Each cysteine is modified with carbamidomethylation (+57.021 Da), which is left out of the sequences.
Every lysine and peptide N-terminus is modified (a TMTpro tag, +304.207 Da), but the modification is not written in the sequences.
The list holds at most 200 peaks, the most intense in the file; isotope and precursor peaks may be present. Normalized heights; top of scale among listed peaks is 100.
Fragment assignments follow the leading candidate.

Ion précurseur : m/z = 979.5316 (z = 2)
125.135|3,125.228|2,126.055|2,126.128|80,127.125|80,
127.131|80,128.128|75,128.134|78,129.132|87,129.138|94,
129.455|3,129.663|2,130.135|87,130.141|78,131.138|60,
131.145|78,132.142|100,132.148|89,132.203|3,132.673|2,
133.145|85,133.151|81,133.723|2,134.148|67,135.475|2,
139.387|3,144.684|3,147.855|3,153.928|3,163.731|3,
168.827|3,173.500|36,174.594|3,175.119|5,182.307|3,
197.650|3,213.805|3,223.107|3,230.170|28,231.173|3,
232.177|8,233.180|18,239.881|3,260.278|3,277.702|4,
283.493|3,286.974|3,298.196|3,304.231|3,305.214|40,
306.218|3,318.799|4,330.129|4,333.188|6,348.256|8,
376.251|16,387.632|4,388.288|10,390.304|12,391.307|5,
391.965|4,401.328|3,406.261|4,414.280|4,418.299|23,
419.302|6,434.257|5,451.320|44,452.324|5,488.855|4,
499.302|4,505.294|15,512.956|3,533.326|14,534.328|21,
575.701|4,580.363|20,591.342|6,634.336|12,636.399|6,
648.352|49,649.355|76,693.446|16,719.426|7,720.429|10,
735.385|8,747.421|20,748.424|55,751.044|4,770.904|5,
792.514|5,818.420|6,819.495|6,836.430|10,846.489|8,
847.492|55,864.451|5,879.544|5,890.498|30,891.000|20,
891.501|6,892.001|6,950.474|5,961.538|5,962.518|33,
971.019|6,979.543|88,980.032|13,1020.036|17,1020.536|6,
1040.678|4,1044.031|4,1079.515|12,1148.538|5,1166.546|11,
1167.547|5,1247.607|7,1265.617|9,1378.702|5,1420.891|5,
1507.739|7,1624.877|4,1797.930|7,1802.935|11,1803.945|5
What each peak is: reporter ion 126.13, reporter ion 127.13, reporter ion 127.13, reporter ion 128.13, reporter ion 128.13, reporter ion 129.13, reporter ion 129.14, reporter ion 130.14, reporter ion 130.14, reporter ion 131.14, reporter ion 131.15, reporter ion 132.14, reporter ion 132.15, reporter ion 133.15, reporter ion 133.15, reporter ion 134.15, cleaved tag 305.21, cleaved tag M+1 306.22, a(1)+ 348.26, b(1)+ 376.25, y(1)+ 451.32, y(1)+ M+1 452.32, b(2)+ 505.29, y(2)+ 580.36, b(3)+ 634.34, y(3)+ 693.45, b(4)+ 735.39, y(4)+ 792.51, b(5)-H2O+ 818.42, b(5)+ 836.43, y(5)+ 879.54, b(6)+ 950.47, precursor-NH3++ 971.02, b(7)+ 1079.52, b(8)-H2O+ 1148.54, b(8)+ 1166.55, b(8)+ M+1 1167.55, b(9)-H2O+ 1247.61, b(9)+ 1265.62, b(10)+ 1378.70, b(11)+ 1507.74
Peptide: AEETTNESVLEK
How sure: 0.99
Modified residues: only the fixed ones
Formula: C71[13C]14H142N16[15N]4O31
Precursor error: -0.7 ppm
Cleavages seen: 11 of 11
Measured neutral mass: 1957.049 Da

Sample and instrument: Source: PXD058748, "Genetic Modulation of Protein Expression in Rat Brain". Taxonomy: Rattus norvegicus. Proteolysis: trypsin. Data were collected with HCD fragmentation on Orbitrap Fusion.